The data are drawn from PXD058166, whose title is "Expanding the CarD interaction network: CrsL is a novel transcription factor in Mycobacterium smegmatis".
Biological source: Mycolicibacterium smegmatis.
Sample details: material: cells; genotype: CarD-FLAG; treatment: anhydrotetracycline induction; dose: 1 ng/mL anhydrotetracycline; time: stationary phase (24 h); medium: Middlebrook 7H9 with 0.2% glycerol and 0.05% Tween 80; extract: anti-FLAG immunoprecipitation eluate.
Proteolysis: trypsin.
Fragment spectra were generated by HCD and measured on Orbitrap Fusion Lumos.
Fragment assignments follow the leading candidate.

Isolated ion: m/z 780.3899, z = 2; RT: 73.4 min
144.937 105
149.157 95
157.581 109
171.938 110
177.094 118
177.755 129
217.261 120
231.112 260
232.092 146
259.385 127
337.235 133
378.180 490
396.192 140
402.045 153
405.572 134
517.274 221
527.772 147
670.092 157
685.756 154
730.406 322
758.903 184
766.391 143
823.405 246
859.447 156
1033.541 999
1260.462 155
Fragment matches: y5+ = 766.391 | y6+ = 823.405 | y8+ = 1033.541 | y8++ = 517.274 | b3+ = 396.192 | b2-H2O+ = 231.112 | b3-H2O+ = 378.180
Plausible peptides: {"FTFMPIGELWYR": 0.90}
Modifications: none; Elemental formula: C77H106N16O17S; Calculated mass: 1558.7643 Da; Intensity explained: 48%; Bonds covered: 4 of 11; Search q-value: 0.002; Protein match: Decaprenylphosphoryl-beta-D-ribose oxidase (dprE1, A0R607); Position in protein: 286-297; Species: Mycolicibacterium smegmatis; Precursor neutral mass: 1558.765 Da; Residues the ladder does not order: F1-F3, P5-I6, E8-R12